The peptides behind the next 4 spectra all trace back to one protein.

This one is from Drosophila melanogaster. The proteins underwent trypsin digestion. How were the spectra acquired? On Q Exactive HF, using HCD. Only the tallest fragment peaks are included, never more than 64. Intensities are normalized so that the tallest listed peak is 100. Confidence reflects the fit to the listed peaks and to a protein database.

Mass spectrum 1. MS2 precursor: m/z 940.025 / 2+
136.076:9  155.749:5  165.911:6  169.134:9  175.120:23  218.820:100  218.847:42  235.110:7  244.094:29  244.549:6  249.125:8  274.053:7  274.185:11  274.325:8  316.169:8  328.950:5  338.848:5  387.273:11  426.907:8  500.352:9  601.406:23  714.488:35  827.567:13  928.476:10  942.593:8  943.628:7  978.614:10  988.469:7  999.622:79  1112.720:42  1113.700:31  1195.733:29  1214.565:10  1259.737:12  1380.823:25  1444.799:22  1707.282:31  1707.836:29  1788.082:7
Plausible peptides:
#1 VSFTGQM[Oxidation]LGDILTLLVR 0.99
What each peak is:
- 999.622: y9
- 1112.720: y10
- 714.488: y6
- 1195.733: y11-CH4SO
- 1380.823: y13-CH4SO
- 175.120: y1
- 601.406: y5
- 1444.799: y13
- 827.567: y7
- 1259.737: y11
- 274.185: y2
- 387.273: y3
- 500.352: y4
- 316.169: b3-H2O
- 942.593: y8
- 988.469: b10-CH4SO

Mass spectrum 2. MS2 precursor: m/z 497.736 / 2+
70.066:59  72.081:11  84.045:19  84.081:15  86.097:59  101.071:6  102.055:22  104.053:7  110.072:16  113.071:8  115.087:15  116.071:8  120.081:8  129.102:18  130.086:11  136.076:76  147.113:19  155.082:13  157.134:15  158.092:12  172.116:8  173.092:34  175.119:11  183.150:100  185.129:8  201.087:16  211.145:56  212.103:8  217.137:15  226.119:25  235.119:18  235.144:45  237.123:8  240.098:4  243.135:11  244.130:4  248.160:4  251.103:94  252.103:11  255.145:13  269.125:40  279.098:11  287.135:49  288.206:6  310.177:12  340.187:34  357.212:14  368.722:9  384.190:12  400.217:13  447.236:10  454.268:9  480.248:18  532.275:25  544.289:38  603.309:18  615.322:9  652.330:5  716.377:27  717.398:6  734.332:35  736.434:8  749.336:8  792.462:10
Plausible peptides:
#1 DYTAPHYK 0.99
What each peak is:
- 251.103: a2
- 136.076: imm(Y)
- 70.066: imm(P)
- 544.289: y4
- 716.377: y6
- 147.113: y1
- 129.102: y1-H2O
- 110.072: imm(H)
- 84.081: imm(K-NH3)
- 310.177: y2
- 279.098: b2
- 130.086: y1-NH3
- 447.236: y3
- 615.322: y5

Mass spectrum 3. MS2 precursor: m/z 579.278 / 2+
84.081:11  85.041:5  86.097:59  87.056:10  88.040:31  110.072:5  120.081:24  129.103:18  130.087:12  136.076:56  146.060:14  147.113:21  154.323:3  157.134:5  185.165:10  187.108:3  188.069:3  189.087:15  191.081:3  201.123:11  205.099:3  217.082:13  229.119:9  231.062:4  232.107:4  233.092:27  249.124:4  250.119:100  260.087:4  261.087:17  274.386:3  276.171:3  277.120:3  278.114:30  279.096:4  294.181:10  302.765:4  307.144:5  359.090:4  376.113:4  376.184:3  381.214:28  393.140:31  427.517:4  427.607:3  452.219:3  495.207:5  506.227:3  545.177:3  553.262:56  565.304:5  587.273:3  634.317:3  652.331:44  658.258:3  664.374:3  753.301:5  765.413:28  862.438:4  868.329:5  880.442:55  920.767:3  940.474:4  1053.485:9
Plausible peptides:
#1 NYDLVGDSFK 0.99
What each peak is:
- 250.119: a2
- 86.097: imm(L/I)
- 553.262: y5
- 136.076: imm(Y)
- 880.442: y8
- 652.331: y6
- 88.040: imm(D)
- 393.140: b3
- 278.114: b2
- 381.214: y3
- 765.413: y7
- 120.081: imm(F)
- 147.113: y1
- 129.103: y1-H2O
- 261.087: b2-NH3
- 130.087: y1-NH3
- 84.081: imm(K-NH3)
- 201.123: internal-DL-CO
- 87.056: a1
- 294.181: y2
- 229.119: internal-DL
- 862.438: y8-H2O
- 376.113: b3-NH3
- 260.087: internal-GDS
- 279.096: internal-YD
- 276.171: y2-H2O
- 506.227: b4
- 634.317: y6-H2O

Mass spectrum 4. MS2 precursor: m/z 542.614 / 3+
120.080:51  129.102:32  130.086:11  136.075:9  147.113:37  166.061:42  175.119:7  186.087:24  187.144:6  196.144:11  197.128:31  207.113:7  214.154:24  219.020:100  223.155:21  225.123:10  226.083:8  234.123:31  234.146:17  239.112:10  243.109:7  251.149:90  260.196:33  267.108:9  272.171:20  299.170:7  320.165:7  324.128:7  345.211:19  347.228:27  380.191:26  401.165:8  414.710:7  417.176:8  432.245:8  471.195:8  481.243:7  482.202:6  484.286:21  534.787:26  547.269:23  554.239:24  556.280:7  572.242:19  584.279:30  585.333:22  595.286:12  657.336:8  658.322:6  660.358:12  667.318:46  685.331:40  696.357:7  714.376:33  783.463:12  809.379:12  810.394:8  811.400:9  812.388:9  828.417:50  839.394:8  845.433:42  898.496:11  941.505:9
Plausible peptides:
#1 IHEGFTLNETHLSK 0.99
What each peak is:
- 251.149: b2
- 120.080: imm(F)
- 828.417: y7
- 667.318: b6-H2O
- 685.331: b6
- 147.113: y1
- 714.376: y6
- 129.102: y1-H2O
- 584.279: b5
- 347.228: y3
- 380.191: b3
- 585.333: y5
- 223.155: a2
- 484.286: y4
- 234.146: y2
- 130.086: y1-NH3
- 239.112: internal-TH
- 941.505: y8
- 811.400: y7-NH3
- 267.108: internal-HE
- 471.195: internal-HEGF
- 657.336: a6
- 696.357: y6-H2O
- 481.243: internal-ETHL
- 324.128: internal-HEG
- 414.710: y7++

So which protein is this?
Small ribosomal subunit protein mS39 (Ptcd3, A1Z9A8).

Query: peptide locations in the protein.
DYTAPHYK (61-68), NYDLVGDSFK (413-422), VSFTGQMLGDILTLLVR (544-560), IHEGFTLNETHLSK (627-640).

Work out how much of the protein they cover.
Coverage: 49 of 652 residues, 8%.